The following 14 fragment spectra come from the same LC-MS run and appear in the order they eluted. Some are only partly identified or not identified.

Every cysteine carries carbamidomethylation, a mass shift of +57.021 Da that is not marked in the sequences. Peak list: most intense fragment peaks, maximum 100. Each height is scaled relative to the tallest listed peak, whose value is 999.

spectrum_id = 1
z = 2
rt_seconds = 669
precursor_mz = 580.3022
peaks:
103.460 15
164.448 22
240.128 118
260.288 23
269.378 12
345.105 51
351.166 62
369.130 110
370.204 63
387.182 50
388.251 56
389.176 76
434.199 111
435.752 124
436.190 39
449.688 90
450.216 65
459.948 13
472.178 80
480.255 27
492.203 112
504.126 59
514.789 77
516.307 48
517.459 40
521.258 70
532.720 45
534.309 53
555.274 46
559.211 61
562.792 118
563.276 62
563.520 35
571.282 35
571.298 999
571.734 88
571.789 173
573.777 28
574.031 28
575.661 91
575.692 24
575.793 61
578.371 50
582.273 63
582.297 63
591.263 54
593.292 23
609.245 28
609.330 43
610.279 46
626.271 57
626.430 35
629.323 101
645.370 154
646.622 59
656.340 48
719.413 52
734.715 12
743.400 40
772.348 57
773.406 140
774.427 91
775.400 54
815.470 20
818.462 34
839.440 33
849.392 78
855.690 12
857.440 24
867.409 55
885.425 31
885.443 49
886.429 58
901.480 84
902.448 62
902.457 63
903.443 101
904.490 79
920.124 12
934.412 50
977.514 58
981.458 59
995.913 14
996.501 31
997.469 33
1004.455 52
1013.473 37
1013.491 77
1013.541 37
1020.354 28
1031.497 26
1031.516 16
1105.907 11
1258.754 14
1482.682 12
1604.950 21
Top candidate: EKEEQQIQK
Certainty: 95%
Explained intensity: 33%
Cleavages seen: 6 of 8
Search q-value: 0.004
Stretches of unproven order: E1-K2, E4-Q5
Identified fragments: 388.251 is y3, 516.307 is y4, 773.406 is y6, 902.457 is y7, 387.182 is b3, 772.348 is b6, 885.425 is b7, 1013.491 is b8, 1013.541 is y8-NH3, 240.128 is b2-H2O, 626.271 is b5-H2O, 867.409 is b7-H2O, 571.298 is prec-H2O++, 571.789 is prec-NH3++, 370.204 is int QQI

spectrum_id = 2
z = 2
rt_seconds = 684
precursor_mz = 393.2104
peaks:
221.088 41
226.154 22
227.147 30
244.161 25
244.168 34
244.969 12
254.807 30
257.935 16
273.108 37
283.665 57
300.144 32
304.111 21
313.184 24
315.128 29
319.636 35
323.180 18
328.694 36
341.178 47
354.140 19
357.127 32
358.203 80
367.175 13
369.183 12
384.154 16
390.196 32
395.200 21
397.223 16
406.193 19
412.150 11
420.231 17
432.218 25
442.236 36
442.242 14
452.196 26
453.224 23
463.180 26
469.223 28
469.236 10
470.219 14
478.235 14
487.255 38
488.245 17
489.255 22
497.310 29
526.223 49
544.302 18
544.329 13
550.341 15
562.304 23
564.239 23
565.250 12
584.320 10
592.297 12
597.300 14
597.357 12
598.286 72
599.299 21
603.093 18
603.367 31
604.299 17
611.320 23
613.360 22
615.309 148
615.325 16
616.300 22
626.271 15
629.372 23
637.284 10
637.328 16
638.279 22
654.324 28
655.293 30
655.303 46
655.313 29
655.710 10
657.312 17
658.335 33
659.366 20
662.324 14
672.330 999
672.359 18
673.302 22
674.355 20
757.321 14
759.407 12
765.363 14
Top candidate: IGQENPK
Certainty: 98%
Explained intensity: 50%
Cleavages seen: 5 of 6
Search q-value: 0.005
Stretches of unproven order: P6-K7
Identified fragments: 244.168 is y2, 358.203 is y3, 487.255 is y4, 615.309 is y5, 672.330 is y6, 226.154 is y2-H2O, 341.178 is y3-NH3, 469.236 is y4-H2O, 470.219 is y4-NH3, 597.300 is y5-H2O, 598.286 is y5-NH3, 654.324 is y6-H2O, 655.303 is y6-NH3, 315.128 is int GQE

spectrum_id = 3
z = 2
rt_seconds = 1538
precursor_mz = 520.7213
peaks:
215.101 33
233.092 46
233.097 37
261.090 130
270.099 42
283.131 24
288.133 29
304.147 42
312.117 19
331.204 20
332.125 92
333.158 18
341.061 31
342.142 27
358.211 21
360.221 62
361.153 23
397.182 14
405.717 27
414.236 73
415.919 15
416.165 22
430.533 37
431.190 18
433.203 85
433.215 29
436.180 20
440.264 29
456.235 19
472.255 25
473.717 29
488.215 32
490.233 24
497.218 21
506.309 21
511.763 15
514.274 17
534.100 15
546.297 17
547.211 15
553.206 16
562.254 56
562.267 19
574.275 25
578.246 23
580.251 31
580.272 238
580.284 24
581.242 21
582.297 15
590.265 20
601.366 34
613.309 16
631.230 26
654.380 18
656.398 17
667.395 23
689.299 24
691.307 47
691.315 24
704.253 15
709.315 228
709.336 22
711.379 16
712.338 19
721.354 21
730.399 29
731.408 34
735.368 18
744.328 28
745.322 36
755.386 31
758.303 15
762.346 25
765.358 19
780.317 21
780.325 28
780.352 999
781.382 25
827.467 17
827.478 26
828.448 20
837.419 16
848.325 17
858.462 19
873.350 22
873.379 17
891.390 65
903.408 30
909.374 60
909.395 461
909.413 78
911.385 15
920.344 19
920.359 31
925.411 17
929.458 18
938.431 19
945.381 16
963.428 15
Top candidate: MEAEFEER
Certainty: 99%
Explained intensity: 52%
Cleavages seen: 5 of 7
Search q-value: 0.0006
Stretches of unproven order: E6-R8
Identified fragments: 433.203 is y3, 580.272 is y4, 709.315 is y5, 780.352 is y6, 909.395 is y7, 261.090 is b2, 332.125 is b3, 562.267 is y4-H2O, 691.307 is y5-H2O, 762.346 is y6-H2O, 891.390 is y7-H2O, 233.097 is a2

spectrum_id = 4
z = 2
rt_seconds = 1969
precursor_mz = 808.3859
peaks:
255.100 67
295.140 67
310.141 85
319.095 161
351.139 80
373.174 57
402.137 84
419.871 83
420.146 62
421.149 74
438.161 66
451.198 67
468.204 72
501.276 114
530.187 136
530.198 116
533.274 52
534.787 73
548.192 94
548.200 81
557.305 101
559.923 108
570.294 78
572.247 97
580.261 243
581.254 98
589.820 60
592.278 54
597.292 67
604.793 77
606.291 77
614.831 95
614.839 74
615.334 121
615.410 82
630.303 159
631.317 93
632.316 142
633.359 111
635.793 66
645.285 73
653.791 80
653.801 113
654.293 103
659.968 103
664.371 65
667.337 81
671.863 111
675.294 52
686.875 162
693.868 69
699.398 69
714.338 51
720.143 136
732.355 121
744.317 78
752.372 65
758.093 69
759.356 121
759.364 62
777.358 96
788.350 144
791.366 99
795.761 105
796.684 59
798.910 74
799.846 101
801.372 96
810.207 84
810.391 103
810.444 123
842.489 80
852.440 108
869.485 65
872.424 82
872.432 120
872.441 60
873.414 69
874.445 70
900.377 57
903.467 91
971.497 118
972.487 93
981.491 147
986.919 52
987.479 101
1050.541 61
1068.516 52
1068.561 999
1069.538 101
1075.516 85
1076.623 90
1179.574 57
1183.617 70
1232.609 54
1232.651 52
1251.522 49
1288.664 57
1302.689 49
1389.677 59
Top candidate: [+42.0106]-M[+15.9949]ETQPVIEEPQEK
Certainty: 99%
Explained intensity: 26%
Cleavages seen: 8 of 12
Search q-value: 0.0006
Stretches of unproven order: M1-E2, P10-K13
Identified fragments: 501.276 is y4, 630.303 is y5, 759.356 is y6, 872.432 is y7, 971.497 is y8, 1068.561 is y9, 534.787 is y9++, 319.095 is b2, 420.146 is b3, 548.200 is b4, 744.317 is b6, 1050.541 is y9-H2O, 1179.574 is y10-NH3, 402.137 is b3-H2O, 530.187 is b4-H2O, 581.254 is b5-CH4SO

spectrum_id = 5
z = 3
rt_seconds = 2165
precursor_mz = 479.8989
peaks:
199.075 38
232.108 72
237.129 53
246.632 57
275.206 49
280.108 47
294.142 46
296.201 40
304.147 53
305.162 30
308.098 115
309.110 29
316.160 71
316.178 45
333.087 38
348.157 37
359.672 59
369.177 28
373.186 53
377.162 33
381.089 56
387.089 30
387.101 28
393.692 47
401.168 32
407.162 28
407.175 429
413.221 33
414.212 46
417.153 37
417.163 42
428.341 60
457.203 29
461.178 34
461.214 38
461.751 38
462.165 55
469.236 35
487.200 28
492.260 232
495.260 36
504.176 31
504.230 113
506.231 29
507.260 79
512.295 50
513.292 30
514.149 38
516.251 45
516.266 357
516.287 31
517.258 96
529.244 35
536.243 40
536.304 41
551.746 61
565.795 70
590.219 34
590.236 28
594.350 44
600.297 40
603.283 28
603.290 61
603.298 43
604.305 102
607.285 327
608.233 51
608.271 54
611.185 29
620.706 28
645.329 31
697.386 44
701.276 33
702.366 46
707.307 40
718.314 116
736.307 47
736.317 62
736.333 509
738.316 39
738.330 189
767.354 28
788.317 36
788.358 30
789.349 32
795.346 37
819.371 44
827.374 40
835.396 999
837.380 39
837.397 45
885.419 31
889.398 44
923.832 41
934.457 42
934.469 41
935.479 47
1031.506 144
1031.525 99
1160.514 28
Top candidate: FCVPVVEDCGKK
Certainty: 99%
Explained intensity: 52%
Cleavages seen: 8 of 11
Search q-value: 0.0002
Stretches of unproven order: F1-C2, C9-G10
Identified fragments: 275.206 is y2, 492.260 is y4, 246.632 is y4++, 607.285 is y5, 304.147 is y5++, 736.333 is y6, 835.396 is y7, 934.469 is y8, 1031.525 is y9, 516.266 is y9++, 565.795 is y10++, 407.175 is b3, 504.230 is b4, 603.298 is b5, 702.366 is b6, 718.314 is y6-H2O, 507.260 is y9-H2O++, 280.108 is a2, 333.087 is int DCG, 461.178 is int DCGK, 504.176 is int VEDC, 935.479 is y8 13C

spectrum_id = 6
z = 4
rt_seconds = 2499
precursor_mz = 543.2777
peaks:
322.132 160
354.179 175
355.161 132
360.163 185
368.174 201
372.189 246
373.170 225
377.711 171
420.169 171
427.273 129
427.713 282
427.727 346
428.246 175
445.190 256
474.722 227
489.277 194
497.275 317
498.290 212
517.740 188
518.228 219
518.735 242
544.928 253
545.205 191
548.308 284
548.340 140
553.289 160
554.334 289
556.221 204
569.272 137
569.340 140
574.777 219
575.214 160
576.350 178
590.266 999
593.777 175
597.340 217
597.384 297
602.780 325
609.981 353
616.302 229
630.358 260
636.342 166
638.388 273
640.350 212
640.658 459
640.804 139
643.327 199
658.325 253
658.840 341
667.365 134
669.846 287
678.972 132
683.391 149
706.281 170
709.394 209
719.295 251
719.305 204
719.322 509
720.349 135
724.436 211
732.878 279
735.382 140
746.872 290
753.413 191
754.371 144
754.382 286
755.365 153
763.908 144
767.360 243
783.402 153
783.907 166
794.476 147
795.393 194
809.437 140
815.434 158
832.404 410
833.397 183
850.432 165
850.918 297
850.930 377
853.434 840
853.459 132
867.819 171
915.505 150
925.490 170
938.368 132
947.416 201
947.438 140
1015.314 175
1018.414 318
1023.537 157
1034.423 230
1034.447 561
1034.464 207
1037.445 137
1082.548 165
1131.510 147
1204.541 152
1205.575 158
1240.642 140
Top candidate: VDQKPIGDIGLSDIEYHDR
Certainty: 99%
Explained intensity: 26%
Cleavages seen: 10 of 18
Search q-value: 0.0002
Stretches of unproven order: V1-Q3, P5-D8, Y16-R19
Identified fragments: 590.266 is y4, 719.305 is y5, 360.163 is y5++, 832.404 is y6, 947.416 is y7, 1034.447 is y8, 517.740 is y8++, 1204.541 is y10, 602.780 is y10++, 850.432 is y15++, 609.981 is y16+++, 853.434 is b8, 1023.537 is b10, 669.846 is b13++, 593.777 is y10-H2O++, 372.189 is int DQK, 373.170 is int GLSD, 445.190 is int SDIE

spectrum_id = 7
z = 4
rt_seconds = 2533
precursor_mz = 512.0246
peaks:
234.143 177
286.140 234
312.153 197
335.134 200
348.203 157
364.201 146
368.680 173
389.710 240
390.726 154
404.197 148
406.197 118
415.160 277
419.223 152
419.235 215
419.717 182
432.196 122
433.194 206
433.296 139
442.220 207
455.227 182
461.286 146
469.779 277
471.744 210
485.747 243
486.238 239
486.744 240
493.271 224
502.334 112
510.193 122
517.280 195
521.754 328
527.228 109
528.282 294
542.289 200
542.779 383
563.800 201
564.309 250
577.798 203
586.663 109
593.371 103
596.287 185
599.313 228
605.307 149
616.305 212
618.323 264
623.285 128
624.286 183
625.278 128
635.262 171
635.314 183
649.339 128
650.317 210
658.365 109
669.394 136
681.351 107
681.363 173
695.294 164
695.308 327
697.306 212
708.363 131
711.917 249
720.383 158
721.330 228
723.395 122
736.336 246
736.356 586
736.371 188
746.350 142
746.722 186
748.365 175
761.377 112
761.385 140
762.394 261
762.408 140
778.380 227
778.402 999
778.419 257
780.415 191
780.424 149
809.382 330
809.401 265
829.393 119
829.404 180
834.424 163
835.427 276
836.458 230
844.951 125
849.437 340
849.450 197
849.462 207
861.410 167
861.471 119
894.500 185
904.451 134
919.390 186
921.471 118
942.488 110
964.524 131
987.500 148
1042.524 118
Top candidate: IDQEHLLPHAIPGNYISK
Certainty: 99%
Explained intensity: 26%
Cleavages seen: 10 of 17
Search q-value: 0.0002
Stretches of unproven order: I1-Q3, P8-H9, G13-I16, S17-K18
Identified fragments: 234.143 is y2, 681.351 is y6, 778.402 is y7, 389.710 is y7++, 711.917 is y13++, 780.424 is y14++, 844.951 is y15++, 623.285 is b5, 736.356 is b6, 368.680 is b6++, 849.450 is b7, 542.289 is b9++, 577.798 is b10++, 493.271 is y4-NH3, 761.385 is y7-NH3, 836.458 is y15-NH3++, 708.363 is a6, 335.134 is int GNY, 348.203 is int LPH, 419.235 is int LPHA, 461.286 is int HLLP, 510.193 is int DQEH

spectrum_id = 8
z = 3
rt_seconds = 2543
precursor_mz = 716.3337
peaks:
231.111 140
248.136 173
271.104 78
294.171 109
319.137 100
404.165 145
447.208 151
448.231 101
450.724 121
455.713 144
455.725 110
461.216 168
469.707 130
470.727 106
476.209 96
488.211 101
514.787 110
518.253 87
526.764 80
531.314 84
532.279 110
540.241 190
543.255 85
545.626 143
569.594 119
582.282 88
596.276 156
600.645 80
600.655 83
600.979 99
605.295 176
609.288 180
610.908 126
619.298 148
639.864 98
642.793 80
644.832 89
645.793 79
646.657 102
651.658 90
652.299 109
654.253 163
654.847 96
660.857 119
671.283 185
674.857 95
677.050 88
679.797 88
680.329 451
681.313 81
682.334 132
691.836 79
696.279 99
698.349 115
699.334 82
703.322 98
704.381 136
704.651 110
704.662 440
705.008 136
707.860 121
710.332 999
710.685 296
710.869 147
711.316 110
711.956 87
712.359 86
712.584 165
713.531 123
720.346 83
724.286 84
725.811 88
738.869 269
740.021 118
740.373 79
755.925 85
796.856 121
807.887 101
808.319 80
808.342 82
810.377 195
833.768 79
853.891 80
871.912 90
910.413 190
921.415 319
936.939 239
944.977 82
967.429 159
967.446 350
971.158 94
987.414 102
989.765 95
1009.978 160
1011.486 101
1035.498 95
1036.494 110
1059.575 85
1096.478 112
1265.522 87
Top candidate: QFEEHPGILEGTEAADFEK
Certainty: 99%
Explained intensity: 35%
Cleavages seen: 9 of 18
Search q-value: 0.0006
Stretches of unproven order: F2-E3, E4-H5, P6-I8, T12-E13, A15-K19
Identified fragments: 609.288 is y5, 680.329 is y6, 910.413 is y8, 455.713 is y8++, 967.429 is y9, 1096.478 is y10, 605.295 is y11++, 738.869 is y14++, 871.912 is y16++, 1009.978 is y18++, 671.283 is b5, 619.298 is b11++, 540.241 is y10-NH3++, 596.276 is y11-H2O++, 654.253 is b5-NH3, 808.319 is b7-NH3, 921.415 is b8-NH3, 461.216 is b8-NH3++, 582.282 is b10-NH3++, 796.856 is b15-NH3++, 853.891 is b16-H2O++, 248.136 is a2, 710.332 is prec-H2O+++

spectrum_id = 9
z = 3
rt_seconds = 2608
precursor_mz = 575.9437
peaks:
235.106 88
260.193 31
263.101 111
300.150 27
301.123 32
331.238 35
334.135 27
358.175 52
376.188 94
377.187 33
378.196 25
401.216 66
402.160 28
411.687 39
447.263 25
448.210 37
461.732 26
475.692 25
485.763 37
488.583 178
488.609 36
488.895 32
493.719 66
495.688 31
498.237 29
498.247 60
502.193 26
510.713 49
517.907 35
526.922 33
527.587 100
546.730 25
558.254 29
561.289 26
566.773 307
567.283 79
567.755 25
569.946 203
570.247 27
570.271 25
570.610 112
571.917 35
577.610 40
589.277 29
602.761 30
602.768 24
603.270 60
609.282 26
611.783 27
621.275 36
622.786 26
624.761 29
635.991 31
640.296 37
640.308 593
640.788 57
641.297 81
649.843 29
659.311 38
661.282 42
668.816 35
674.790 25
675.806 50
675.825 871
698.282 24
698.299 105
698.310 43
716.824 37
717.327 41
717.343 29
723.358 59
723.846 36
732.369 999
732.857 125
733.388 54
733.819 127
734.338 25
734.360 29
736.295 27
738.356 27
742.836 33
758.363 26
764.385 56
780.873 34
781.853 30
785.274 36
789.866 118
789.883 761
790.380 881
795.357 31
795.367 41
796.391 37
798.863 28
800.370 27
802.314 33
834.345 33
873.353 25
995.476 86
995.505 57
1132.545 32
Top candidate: FDLAFHYDRDDALK
Certainty: 99%
Explained intensity: 68%
Cleavages seen: 10 of 13
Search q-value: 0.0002
Stretches of unproven order: Y7-R9, L13-K14
Identified fragments: 260.193 is y2, 331.238 is y3, 561.289 is y5, 995.476 is y8, 498.247 is y8++, 1132.545 is y9, 566.773 is y9++, 640.308 is y10++, 675.825 is y11++, 732.369 is y12++, 488.583 is y12+++, 789.883 is y13++, 526.922 is y13+++, 263.101 is b2, 376.188 is b3, 640.788 is b10++, 698.299 is b11++, 733.819 is b12++, 558.254 is y9-NH3++, 723.358 is y12-H2O++, 723.846 is y12-NH3++, 780.873 is y13-H2O++, 358.175 is b3-H2O, 781.853 is b13-NH3++, 235.106 is a2, 569.946 is prec-H2O+++, 570.271 is prec-NH3+++, 502.193 is int DRDD, 790.380 is y13++ 13C

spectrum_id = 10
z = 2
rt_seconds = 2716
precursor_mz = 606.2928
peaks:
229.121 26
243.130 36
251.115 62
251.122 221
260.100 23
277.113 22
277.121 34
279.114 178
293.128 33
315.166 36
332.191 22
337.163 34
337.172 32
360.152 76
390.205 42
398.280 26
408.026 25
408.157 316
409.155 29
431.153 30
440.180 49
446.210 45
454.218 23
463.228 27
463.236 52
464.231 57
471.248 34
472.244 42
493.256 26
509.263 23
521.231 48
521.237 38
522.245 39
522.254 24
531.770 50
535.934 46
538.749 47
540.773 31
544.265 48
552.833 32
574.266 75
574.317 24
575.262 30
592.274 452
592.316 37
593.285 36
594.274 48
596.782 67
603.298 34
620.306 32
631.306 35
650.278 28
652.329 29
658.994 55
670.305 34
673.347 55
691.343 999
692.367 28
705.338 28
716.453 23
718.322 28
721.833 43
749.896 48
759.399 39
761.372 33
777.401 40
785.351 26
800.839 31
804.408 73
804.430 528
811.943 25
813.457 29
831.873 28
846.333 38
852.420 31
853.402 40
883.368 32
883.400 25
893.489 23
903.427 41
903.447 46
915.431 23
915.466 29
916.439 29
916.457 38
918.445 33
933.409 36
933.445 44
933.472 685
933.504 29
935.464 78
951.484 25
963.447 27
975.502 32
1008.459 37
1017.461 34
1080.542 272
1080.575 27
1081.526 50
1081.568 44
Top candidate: MFEIVEMQGK
Certainty: 99%
Explained intensity: 60%
Cleavages seen: 8 of 9
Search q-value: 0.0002
Stretches of unproven order: G9-K10
Identified fragments: 332.191 is y3, 463.236 is y4, 592.274 is y5, 691.343 is y6, 804.430 is y7, 933.472 is y8, 1080.542 is y9, 540.773 is y9++, 279.114 is b2, 408.157 is b3, 521.237 is b4, 620.306 is b5, 1008.459 is b8, 315.166 is y3-NH3, 446.210 is y4-NH3, 574.266 is y5-H2O, 673.347 is y6-H2O, 337.172 is y6-H2O++, 915.466 is y8-H2O, 916.439 is y8-NH3, 531.770 is y9-H2O++, 251.122 is a2, 592.316 is a5

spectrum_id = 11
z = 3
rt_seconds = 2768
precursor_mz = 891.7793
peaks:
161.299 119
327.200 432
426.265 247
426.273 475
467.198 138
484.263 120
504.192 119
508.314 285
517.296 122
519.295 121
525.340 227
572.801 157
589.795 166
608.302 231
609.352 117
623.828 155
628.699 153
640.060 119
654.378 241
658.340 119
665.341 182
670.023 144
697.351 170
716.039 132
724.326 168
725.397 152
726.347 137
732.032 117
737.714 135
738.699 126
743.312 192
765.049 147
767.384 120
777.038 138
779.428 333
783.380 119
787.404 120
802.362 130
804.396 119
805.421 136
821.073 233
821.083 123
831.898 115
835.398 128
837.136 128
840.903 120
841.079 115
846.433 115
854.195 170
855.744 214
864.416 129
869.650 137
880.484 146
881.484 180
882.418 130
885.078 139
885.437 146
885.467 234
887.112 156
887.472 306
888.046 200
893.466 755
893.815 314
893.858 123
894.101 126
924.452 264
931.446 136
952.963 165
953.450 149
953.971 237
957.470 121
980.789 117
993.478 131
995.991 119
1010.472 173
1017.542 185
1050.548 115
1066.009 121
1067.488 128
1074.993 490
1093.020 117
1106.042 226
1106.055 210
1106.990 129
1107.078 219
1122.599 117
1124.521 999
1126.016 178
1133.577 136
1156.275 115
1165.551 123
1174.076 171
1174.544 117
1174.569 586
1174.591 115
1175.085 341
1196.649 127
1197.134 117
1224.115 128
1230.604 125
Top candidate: NVLVVEDGPTLTHGNM[+15.9949]AYGAGMIAAR
Certainty: 65%
Alternatives: NVLVVEDGPTLTHGNMAYGAGM[+15.9949]IAAR, 25%
Identified fragments, taking the likeliest candidate: 924.452 is y18++, 952.963 is y19++, 1010.472 is y20++, 1074.993 is y21++, 1124.521 is y22++, 1174.076 is y23++, 1230.604 is y24++, 327.200 is b3, 426.273 is b4, 525.340 is b5, 654.378 is b6, 1066.009 is y21-H2O++, 1165.551 is y23-NH3++, 508.314 is b5-NH3

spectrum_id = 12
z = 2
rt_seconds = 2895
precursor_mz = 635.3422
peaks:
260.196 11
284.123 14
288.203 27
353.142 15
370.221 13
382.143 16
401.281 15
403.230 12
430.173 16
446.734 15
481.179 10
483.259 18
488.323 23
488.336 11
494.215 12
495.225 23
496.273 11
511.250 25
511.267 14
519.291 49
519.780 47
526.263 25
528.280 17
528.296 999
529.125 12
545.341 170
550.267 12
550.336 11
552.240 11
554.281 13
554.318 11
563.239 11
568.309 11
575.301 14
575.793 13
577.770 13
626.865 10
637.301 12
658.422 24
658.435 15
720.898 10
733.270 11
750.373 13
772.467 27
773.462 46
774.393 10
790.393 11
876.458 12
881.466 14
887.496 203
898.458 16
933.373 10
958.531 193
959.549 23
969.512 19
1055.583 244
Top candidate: DVPADNLGSILR
Certainty: 99%
Explained intensity: 77%
Cleavages seen: 8 of 11
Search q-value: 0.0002
Stretches of unproven order: D1-V2, S9-I10, L11-R12
Identified fragments: 288.203 is y2, 488.323 is y4, 545.341 is y5, 658.422 is y6, 772.467 is y7, 887.496 is y8, 958.531 is y9, 1055.583 is y10, 528.296 is y10++, 519.291 is y10-H2O++, 519.780 is y10-NH3++, 284.123 is int PAD, 511.250 is int PADNL

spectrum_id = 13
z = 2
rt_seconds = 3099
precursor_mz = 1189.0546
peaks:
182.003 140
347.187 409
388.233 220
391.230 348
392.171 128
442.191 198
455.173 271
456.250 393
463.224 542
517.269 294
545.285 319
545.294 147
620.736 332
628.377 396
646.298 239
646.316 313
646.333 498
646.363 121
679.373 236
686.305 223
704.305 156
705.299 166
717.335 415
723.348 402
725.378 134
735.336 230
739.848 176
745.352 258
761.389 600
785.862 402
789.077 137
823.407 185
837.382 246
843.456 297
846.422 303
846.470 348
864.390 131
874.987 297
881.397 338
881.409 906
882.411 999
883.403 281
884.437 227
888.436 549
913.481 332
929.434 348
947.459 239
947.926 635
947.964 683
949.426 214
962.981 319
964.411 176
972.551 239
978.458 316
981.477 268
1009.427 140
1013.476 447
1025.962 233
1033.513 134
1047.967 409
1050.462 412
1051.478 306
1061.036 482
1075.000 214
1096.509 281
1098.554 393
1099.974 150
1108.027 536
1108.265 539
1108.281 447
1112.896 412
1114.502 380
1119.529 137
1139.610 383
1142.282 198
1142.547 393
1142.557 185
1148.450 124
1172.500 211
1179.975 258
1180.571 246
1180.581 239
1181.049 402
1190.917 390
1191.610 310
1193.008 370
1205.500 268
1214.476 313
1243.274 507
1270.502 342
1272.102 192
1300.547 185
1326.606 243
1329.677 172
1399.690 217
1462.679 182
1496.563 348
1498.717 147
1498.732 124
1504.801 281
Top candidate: VEVQYDFPGYQYEIEEVNR
Certainty: 90%
Explained intensity: 16%
Cleavages seen: 9 of 18
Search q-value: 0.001
Stretches of unproven order: V1-E2, V3-Q4, Y5-F7, G9-Q11, E13-I14, V17-R19
Identified fragments: 388.233 is y3, 517.269 is y4, 646.316 is y5, 888.436 is y7, 1075.000 is y17++, 456.250 is b4, 881.409 is b7, 978.458 is b8, 1326.606 is b11, 1033.513 is y8-H2O, 739.848 is y12-H2O++, 864.390 is b7-NH3, 882.411 is b7 13C

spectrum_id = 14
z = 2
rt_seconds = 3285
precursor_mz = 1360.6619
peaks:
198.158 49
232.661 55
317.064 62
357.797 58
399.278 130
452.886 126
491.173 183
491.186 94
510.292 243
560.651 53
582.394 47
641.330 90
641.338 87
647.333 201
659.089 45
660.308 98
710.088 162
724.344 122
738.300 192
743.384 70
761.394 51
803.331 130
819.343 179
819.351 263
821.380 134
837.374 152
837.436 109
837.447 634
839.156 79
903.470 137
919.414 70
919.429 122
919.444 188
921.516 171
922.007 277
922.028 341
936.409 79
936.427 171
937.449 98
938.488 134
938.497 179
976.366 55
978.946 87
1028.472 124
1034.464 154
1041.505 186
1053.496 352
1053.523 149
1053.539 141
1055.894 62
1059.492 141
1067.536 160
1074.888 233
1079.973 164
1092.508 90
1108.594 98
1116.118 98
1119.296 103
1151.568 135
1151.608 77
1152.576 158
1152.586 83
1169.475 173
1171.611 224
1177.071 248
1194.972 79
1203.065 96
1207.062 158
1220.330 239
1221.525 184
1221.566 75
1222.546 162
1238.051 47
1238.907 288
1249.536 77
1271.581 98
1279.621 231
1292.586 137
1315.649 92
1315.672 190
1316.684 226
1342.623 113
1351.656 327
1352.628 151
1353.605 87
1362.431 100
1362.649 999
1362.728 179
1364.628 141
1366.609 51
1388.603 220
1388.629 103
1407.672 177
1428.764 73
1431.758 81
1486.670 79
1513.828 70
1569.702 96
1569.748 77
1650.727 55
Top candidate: DYTEQTVVNNGAIYVDTPVMYTVK
Certainty: 99%
Explained intensity: 22%
Cleavages seen: 12 of 23
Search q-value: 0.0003
Stretches of unproven order: D1-T6, N9-G11, P18-V19, Y21-K24
Identified fragments: 510.292 is y4, 641.330 is y5, 837.447 is y7, 938.497 is y8, 1053.523 is y9, 1152.586 is y10, 1315.649 is y11, 1428.764 is y12, 738.300 is b6, 837.374 is b7, 936.427 is b8, 1221.525 is b11, 1292.586 is b12, 491.173 is b4-H2O, 819.351 is b7-H2O, 919.414 is b8-NH3, 1388.629 is b13-NH3, 1351.656 is prec-H2O++

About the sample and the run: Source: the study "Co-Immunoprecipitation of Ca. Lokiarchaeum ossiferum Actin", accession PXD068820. The sample was obtained from Candidatus Lokiarchaeum ossiferum. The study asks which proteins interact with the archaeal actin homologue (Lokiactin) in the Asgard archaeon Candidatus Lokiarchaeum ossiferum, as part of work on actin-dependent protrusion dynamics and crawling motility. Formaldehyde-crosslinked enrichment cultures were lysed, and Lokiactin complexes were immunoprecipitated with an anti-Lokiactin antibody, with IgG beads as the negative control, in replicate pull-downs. Sample conditions: material: formaldehyde-crosslinked cell lysate; treatment: anti-Lokiactin antibody pull-down; extract: immunoprecipitation, on-bead digest. Digestion: trypsin. The experiment used timsTOF HT as its mass spectrometer.